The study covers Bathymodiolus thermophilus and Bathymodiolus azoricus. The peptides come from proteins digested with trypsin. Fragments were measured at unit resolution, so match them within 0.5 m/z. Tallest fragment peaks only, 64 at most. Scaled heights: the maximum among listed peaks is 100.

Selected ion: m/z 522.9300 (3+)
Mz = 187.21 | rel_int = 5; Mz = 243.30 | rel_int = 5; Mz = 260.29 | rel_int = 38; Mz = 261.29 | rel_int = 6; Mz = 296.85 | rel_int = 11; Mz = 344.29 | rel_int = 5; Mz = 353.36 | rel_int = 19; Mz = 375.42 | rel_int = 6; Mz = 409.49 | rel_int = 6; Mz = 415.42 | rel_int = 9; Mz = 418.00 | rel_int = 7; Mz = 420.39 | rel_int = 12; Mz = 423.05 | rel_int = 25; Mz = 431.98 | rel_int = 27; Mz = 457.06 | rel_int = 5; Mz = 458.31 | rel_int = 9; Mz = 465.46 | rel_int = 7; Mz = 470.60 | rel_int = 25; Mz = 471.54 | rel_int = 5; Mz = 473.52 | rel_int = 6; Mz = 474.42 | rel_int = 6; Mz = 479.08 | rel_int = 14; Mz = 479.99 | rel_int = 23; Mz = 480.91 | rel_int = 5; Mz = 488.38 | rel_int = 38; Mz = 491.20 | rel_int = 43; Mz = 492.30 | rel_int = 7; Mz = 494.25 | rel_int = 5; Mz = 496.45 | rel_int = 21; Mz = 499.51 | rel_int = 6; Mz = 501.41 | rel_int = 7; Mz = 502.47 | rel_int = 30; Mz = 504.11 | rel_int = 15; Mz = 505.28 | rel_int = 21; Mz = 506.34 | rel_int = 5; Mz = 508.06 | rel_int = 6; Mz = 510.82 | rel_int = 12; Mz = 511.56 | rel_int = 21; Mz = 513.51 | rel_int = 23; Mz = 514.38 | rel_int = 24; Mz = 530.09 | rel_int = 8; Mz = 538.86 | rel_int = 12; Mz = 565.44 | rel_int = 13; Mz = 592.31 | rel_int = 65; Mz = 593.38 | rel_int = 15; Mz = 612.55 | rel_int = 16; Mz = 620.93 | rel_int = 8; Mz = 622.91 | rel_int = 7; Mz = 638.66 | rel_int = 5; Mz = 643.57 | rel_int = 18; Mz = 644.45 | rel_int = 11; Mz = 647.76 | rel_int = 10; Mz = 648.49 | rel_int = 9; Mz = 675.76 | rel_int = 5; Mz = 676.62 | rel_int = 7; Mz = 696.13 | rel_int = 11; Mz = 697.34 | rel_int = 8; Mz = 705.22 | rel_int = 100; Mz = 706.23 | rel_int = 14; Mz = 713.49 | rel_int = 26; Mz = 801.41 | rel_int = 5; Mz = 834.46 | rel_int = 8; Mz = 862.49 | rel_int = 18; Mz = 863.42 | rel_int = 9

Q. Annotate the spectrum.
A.
705.22 y13++ or y7
592.31 y6
491.20 y5
488.38 b9++
431.98 b8++
353.36 y7++
862.49 b8
612.55 y11++
593.38 y6 iso1
504.11 y14+++
565.44 b11-H2O++
538.86 b10++
420.39 y4
296.85 y6++
647.76 y12++
458.31 b5
863.42 b8 iso1
834.46 y8
418.00 y8++
492.30 y5 iso1

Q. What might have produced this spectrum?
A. GTNANKFEITADTGK
Confidence in the match: 99%
Runners-up: none close

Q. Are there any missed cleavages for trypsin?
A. Missed cleavage count: 1; located after K6.

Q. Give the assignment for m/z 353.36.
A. m/z: 353.36 | Ion: y7++ | Description: the last 7 residues (ITADTGK), charge 2+

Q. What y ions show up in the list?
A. y4, y5, y6, y7, y8, y11, y12 and y14.